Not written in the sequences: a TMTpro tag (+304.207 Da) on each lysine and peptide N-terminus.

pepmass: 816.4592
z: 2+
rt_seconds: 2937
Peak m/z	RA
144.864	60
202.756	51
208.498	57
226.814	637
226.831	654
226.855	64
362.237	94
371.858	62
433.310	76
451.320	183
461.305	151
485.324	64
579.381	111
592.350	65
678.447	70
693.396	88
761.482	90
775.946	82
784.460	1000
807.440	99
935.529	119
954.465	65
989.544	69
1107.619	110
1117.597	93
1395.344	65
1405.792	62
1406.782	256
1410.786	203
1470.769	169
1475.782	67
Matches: {"GVMTNM[Oxidation]VQK": "99%"}
PTMs: oxidation on M6
Formula: C57[13C]14H124N14[15N]4O20S2
Mass error: +0.4 ppm
Share of listed intensity explained: 47%
Protein: Large ribosomal subunit assembly factor BipA (typA, Q6MRF0)
Location: 426-434
Protein's organism: Bdellovibrio bacteriovorus
Neutral mass: 1630.904 Da
Order taken from the database: none
Fragment assignments: 362.24 [b1+]; 433.31 [a2+]; 451.32 [y1+]; 461.31 [b2+]; 579.38 [y2+]; 592.35 [b3+]; 678.45 [y3+]; 693.40 [b4+]; 761.48 [y4-CH4SO+]; 784.46 [precursor-CH4SO++]; 807.44 [b5+]; 954.47 [b6+]; 989.54 [b7-CH4SO+]; 1107.62 [y7-CH4SO+]; 1117.60 [b8-CH4SO+]

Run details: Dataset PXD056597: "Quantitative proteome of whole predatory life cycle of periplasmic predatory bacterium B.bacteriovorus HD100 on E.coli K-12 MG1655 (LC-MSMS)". The sample under study is from Bdellovibrio bacteriovorus HD100. The digest was prepared with trypsin. MS used: Orbitrap Fusion Lumos.